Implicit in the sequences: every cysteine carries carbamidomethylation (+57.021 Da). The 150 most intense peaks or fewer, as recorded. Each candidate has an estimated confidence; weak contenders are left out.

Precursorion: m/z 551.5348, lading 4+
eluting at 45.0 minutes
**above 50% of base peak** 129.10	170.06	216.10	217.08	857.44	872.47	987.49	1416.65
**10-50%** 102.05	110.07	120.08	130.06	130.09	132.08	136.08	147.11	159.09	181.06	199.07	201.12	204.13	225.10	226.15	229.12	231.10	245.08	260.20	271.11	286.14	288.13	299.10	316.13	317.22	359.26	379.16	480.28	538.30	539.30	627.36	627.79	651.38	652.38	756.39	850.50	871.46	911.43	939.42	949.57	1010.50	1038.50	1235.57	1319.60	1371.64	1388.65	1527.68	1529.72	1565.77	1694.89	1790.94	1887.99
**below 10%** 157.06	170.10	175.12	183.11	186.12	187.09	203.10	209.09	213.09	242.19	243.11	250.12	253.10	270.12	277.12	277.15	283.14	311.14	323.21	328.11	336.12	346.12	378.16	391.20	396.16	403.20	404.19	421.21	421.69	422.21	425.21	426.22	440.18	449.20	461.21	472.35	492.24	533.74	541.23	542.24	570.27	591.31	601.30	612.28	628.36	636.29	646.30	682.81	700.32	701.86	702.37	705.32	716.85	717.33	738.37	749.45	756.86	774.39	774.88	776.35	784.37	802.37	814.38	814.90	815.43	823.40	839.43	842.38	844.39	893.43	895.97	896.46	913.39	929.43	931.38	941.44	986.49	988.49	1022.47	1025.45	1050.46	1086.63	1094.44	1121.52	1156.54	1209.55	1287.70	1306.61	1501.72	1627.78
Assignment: WEPPKYDGGSHVTNYIVLK (almost certain, 99%)
Calculated monoisotopic mass: 2202.1110 Da | Explained intensity: 21% | Cleavages seen: 12 of 18 | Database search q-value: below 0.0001 | Protein match: Titin (Ttn, A2ASS6) | Position in protein: 28380-28398 | Precursor neutral mass: 2202.110 Da | Stretches of unproven order: W1-E2, P4-Y6, G8-S10, N14-Y15
Explained peaks: E immonium at 102.05; H immonium at 110.07; y1-H2O at 129.10; y1-NH3 at 130.09; Y immonium at 136.08; y1 at 147.11; W immonium at 159.09; y2-H2O at 242.19; y2 at 260.20; a2 at 288.13; b2 at 316.13; y3 at 359.26; y4 at 472.35; y13++ at 701.86; y6 at 749.45; y14-H2O++ at 774.39; y14-NH3++ at 774.88; b14-NH3++ at 776.35; b6-NH3 at 784.37; y7 at 850.50; y16++ at 895.97; y8 at 949.57; y9 at 1086.63; y12 at 1287.70; y16 at 1790.94; y17 at 1887.99

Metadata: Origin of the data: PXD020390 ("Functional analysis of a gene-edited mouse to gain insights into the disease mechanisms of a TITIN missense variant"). organism=Mus musculus. Sample details: material: heart. Proteolysis: trypsin. MS/MS acquired on Q Exactive.